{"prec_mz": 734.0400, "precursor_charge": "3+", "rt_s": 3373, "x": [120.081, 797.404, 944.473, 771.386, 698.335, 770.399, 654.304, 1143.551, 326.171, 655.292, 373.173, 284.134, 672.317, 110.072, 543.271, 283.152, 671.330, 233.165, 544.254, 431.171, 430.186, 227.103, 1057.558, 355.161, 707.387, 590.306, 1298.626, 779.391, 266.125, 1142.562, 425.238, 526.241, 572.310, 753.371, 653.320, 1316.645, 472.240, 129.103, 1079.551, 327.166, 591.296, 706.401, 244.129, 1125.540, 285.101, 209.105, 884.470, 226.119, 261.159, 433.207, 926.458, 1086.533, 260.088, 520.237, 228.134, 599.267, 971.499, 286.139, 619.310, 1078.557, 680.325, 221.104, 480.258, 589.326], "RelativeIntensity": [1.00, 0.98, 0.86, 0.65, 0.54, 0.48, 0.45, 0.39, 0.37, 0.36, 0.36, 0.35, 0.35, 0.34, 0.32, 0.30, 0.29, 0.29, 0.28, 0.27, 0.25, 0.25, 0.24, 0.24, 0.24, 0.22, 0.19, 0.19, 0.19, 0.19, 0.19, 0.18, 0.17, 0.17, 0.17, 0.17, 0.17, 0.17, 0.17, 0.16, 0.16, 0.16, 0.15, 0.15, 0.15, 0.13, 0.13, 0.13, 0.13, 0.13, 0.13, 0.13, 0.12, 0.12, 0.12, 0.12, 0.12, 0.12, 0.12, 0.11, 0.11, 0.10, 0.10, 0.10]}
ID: DKEPEVVFIGDSLVQLM[+15.9949]HQ - 0.99
Chemical formula: C97H154N24O32S
Matched intensity: 73%
Bond coverage: 15 of 18
Protein: Platelet-activating factor acetylhydrolase IB subunit alpha1 (PAFAH1B3, Q15102)
Organism: Homo sapiens
Precursor neutral mass: 2199.098 Da
Order not shown by the fragments: D1-K2, P4-E5, H18-Q19
Annotation:
y2 +HQ 284.13
y3 +M[+15.9949] 431.17
y4 +L 544.25
y5 +Q 672.32
y6 +V 771.39
y7 +L 884.47
y8 +S 971.50
y9 +D 1086.53
y10 +G 1143.55
b2 +DK 244.13
b3 +E 373.17
b5 +PE 599.27
b6 +V 698.34
b7 +V 797.40
b8 +F 944.47
b9 +I 1057.56
b12 +GDS 1316.65
y2-H2O 266.13
y4-CH4SO 480.26
y4-H2O 526.24
y5-NH3 655.29
y6-CH4SO 707.39
y10-CH4SO 1079.55
y10-H2O 1125.54
b2-H2O 226.12
b2-NH3 227.10
b3-H2O 355.16
b6-H2O 680.33
b7-H2O 779.39
b8-H2O 926.46
b12-H2O 1298.63
internal-VQ 228.13
internal-FI-CO 233.17
internal-GDS 260.09
internal-FI 261.16
internal-M[+15.9949]H 285.10
internal-IGD 286.14
internal-PEV 326.17
internal-PEVV 425.24
internal-FIGD 433.21
internal-PEVVF 572.31
imm H 110.07
imm F 120.08

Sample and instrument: The biological source of the sample is Homo sapiens. Peptide fragmentation: HCD.